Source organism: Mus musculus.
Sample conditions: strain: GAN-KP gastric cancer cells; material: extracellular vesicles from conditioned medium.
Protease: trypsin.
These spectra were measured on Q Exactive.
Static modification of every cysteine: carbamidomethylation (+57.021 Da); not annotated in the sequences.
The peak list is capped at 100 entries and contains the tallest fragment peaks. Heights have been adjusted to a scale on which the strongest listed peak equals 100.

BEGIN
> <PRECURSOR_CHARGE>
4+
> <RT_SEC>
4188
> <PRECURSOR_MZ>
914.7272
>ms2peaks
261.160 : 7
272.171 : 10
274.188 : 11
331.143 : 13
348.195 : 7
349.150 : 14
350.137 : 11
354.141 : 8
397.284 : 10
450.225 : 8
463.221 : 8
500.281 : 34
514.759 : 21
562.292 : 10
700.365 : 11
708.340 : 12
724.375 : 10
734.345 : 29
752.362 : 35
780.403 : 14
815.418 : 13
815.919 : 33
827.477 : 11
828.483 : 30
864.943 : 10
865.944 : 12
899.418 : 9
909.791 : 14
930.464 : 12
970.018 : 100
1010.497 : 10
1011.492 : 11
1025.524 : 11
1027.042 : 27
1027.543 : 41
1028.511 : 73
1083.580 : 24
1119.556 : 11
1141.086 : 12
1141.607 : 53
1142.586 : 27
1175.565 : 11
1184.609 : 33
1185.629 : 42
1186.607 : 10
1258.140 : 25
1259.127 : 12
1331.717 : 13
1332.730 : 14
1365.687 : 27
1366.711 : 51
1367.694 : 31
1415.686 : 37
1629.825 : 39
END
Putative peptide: ESHPTTVYLLFSDLNPLVTLGGNKESSQQPEVR
Reliability: probable
PTMs: none
Chemical formula: C161H255N43O54
Theoretical neutral mass: 3654.8530 Da
Precursor error: +7.3 ppm
Matched intensity: 61%
Backbone bonds with an ion: 15 of 32
Protein: NAD-capped RNA hydrolase NUDT12 (Nudt12, Q9DCN1)
Location: 143-175
Taxon: Mus musculus
Marked peaks: y2 +VR (274.188), y4 +PE (500.281), y8 (930.464), y13 (1415.686), y13²⁺ (708.340), y15 +TL (1629.825), y15²⁺ (815.418), y16²⁺ +V (864.943), y18²⁺ +PL (970.018), y19²⁺ +N (1027.042), y20²⁺ +L (1083.580), y21²⁺ +D (1141.086), y22²⁺ +S (1184.609), y23²⁺ +F (1258.140), b3 +ESH (354.141), b7 (752.362), b9 +YL (1028.511), b9²⁺ (514.759), b10 +L (1141.607), b7-H2O (734.345), b9-H2O (1010.497), b10-H2O²⁺ (562.292), internal LF (261.160), internal LFS (348.195), internal FSD (350.137), internal LFSD (463.221), b9-H2O M+1 (1011.492), y19²⁺ M+1 (1027.543)